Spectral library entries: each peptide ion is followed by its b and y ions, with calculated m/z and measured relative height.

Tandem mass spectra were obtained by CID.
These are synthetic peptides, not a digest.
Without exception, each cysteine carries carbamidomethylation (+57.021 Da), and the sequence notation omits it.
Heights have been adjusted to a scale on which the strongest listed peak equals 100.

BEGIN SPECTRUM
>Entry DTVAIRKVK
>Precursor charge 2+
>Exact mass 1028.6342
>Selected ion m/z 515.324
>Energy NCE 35
m/z|intensidad|asignación
457.8109|100|y8++
714.4985|57|y6+
374.2762|50|y3+
656.3726|49|b6+
883.5359|41|b8+
442.2716|28|b8++
357.7529|17|y6++
784.4676|17|b7+
643.4614|14|y5+
407.2871|11|y7++
387.1874|10|b4+
316.1503|8|b3+
500.2715|7|b5+
217.0819|6|b2+
530.3773|6|y4+
246.1812|4|y2+
813.5669|4|y7+
147.1128|3|y1+
END SPECTRUM

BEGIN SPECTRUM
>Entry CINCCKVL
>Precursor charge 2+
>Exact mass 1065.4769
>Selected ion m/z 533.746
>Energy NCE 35
m/z|intensidad|asignación
468.1984|100|b7++
935.3896|14|b7+
836.3212|10|b6+
679.3266|7|y5+
418.6642|6|b6++
388.1649|4|b3+
519.2960|4|y4+
231.1703|3|y2+
359.2653|2|y3+
548.1956|2|b4+
708.2262|2|b5+
END SPECTRUM

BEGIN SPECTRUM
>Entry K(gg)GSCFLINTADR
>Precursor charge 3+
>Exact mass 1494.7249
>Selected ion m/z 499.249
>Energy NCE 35
m/z|intensidad|asignación
460.7366|100|b7++
404.1945|62|b6++
576.2736|47|y5+
807.3818|23|b6+
462.2307|20|y4+
689.3577|18|y6+
361.1830|14|y3+
568.2819|12|b9++
345.1825|11|y6++
517.7581|11|b8++
694.2977|8|b5+
598.7900|6|y10++
920.4658|6|b7+
288.6404|5|y5++
401.7245|5|y7++
290.1459|3|y2+
347.6525|3|b5++
475.2587|3|y8++
547.2293|3|b4+
603.8004|3|b10++
627.3008|3|y11++
175.1190|2|y1+
661.3139|2|b11++
300.1666|1|b2+
802.4418|1|y7+
END SPECTRUM

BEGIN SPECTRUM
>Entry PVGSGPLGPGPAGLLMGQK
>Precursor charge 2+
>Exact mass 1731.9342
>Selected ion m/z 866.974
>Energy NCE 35
m/z|intensidad|asignación
1068.5870|100|y11+
1125.6085|80|y12+
768.9138|48|y17++
746.4229|27|y7+
1335.7454|26|y14+
576.3174|16|y5+
914.5128|16|y9+
665.3617|15|b8+
1270.7155|14|b15+
1392.7667|14|y15+
696.8870|13|y15++
463.2333|12|y4+
668.3763|12|y14++
608.3402|11|b7+
987.5258|11|b12+
1157.6313|10|b14+
1401.7559|10|b16+
1586.8359|9|b18+
332.1928|7|y3+
818.4480|7|y18++
971.5342|7|y10+
341.1819|6|b4+
563.3079|6|y12++
689.4014|6|y6+
740.4030|6|y16++
1479.7988|6|y16+
1536.8203|6|y17+
762.4145|5|b9+
817.4600|5|y8+
819.4359|5|b10+
534.7972|4|y11++
1044.5472|4|b13+
398.2034|3|b5+
619.8499|3|y13++
916.4887|3|b11+
1238.6925|3|y13+
486.2708|2|y10++
495.2562|2|b6+
1458.7773|2|b17+
275.1714|1|y2+
457.7600|1|y9++
END SPECTRUM

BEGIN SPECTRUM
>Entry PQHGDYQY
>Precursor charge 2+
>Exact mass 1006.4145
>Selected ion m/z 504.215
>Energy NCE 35
m/z|intensidad|asignación
413.6776|100|b7++
826.3478|27|b7+
535.2260|15|b5+
698.2892|14|b6+
182.0812|11|y1+
473.2031|10|y3+
349.6483|7|b6++
310.1397|4|y2+
363.1775|4|b3+
391.6588|3|y6++
420.1990|2|b4+
645.2515|2|y5+
226.1186|1|b2+
END SPECTRUM

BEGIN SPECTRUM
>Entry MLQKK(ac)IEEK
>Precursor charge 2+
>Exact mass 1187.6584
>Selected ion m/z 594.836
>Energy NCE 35
m/z|intensidad|asignación
816.4825|100|y6+
913.5176|95|b7+
688.3876|90|y5+
944.5411|64|y7+
529.3162|57|y8++
276.1554|44|y2+
784.4750|40|b6+
1042.5602|35|b8+
518.2820|34|y4+
472.7742|29|y7++
671.3909|24|b5+
373.1904|19|b3+
405.1980|17|y3+
245.1318|15|b2+
1057.6252|11|y8+
501.2854|7|b4+
521.7837|5|b8++
408.7449|3|y6++
457.2624|2|b7++
END SPECTRUM

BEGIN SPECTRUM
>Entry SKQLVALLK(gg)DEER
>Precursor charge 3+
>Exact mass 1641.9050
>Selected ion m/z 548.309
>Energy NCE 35
m/z|intensidad|asignación
452.2302|100|y6++
790.3690|73|y5+
714.3963|59|y11++
304.1616|54|y2+
740.4665|50|b7+
395.6881|48|y5++
508.7722|44|y7++
433.2041|39|y3+
627.3824|32|b6+
903.4531|28|y6+
593.8250|25|y9++
853.5505|24|b8+
556.3453|21|b5+
670.3826|16|b11++
216.1343|15|b2+
650.3670|14|y10++
734.9039|14|b12++
175.1190|12|y1+
457.2769|12|b4+
605.8613|11|b10++
344.1928|7|b3+
427.2789|7|b8++
370.7369|4|b7++
1016.5371|4|y7+
1087.5742|4|y8+
217.1057|3|y3++
314.1949|3|b6++
778.4437|1|y12++
1186.6426|1|y9+
END SPECTRUM